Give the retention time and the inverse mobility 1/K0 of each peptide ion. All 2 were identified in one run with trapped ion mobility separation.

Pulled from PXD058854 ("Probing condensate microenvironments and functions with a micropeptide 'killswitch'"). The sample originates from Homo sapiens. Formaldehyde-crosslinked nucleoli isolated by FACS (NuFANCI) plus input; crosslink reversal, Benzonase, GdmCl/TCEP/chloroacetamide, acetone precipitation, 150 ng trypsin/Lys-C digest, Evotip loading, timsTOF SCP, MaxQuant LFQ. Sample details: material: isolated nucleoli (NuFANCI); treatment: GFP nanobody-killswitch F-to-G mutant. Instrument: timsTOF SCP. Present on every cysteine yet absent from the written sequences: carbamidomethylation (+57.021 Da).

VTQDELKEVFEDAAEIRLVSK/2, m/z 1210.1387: 51.9 min, 1/K0 1.397
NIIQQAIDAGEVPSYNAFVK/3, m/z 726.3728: 51.7 min, 1/K0 0.989